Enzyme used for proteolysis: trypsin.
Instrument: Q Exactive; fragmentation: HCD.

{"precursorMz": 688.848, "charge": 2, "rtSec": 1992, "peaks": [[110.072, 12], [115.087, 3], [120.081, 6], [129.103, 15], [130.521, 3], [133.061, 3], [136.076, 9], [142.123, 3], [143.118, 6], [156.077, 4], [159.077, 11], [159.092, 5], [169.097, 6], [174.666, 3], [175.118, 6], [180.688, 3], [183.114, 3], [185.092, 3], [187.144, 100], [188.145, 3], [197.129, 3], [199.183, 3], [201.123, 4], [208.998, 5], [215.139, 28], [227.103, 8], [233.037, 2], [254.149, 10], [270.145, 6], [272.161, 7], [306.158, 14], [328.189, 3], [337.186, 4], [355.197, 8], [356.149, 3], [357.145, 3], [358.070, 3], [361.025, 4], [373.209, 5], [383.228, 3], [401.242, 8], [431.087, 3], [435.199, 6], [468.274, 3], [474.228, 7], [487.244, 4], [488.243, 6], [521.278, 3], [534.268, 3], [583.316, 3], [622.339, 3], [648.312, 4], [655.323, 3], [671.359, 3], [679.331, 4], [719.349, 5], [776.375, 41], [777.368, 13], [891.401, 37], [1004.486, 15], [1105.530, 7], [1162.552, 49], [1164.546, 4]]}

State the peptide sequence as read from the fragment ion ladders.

Precursor m/z 688.848, charge 2+, neutral mass 1375.681 Da.

y series, reading in from the C-terminus, initial value water plus a proton (19.018):
y1 175.118: +156.100 = R
y2 306.158: +131.040 = M
y3 435.199: +129.041 = E
y4 534.268: +99.069 = V
y5 648.312: +114.044 = N
y6 719.349: +71.037 = A
y7 776.375: +57.026 = G
y8 891.401: +115.026 = D
y9 1004.486: +113.085 = L/I
y10 1105.530: +101.044 = T
y11 1162.552: +57.022 = G
Gap between the last y ion and the whole peptide (MH+): 214.14 = a gap, perhaps L/I + T

b ions, from the N-terminus, starting at a proton (1.007):
b2 215.139: +214.132 = a gap, perhaps L/I + T
b3 272.161: +57.022 = G
b4 373.209: +101.048 = T

Putting the steps together: <214.132>GTLDGANVEMR. This is not a full sequence. Read L as L or I.

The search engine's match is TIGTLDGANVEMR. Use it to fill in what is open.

214.132 Da is TI, whose residues add up to 214.132.
Its calculated mass is 1375.677 Da, and the precursor gives 1375.681.

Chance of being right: 99%
Ions assigned:
internal-GT	159.08
y1	175.12
a2	187.14
a2 isotope	188.15
b2-H2O	197.13
b2	215.14
b3-H2O	254.15
b3	272.16
y2	306.16
b4-H2O	355.20
b4	373.21
y3	435.20
b5-H2O	468.27
y4	534.27
b6-H2O	583.32
y5	648.31
y6	719.35
y7	776.38
y8	891.40
y9	1004.49
y10	1105.53
y11	1162.55